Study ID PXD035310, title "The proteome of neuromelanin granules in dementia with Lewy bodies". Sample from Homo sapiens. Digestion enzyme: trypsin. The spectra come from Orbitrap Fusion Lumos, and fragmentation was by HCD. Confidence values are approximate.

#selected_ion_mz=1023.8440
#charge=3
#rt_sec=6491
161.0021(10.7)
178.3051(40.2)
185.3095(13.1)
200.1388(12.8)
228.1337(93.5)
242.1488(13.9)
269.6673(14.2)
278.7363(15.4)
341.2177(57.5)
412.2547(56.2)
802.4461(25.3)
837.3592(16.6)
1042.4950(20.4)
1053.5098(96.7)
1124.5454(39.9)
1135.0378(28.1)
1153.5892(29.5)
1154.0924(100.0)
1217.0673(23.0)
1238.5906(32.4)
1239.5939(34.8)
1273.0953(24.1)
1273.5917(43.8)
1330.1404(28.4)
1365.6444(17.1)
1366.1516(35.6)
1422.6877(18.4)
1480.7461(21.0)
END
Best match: [+57.0215]-LGLALNYSVFYYEIQNAPEQAC[+57.0215]HLAK - 0.40
Ion assignments: y9 1053.5098, y10 1124.5454, y11 1238.5906, y21²⁺ 1273.0953, b2 228.1337, b3 341.2177, b4 412.2547, b7 802.4461, a2 200.1388, internal-IQ 242.1488, y11 13C 1239.5939, y21²⁺ 13C 1273.5917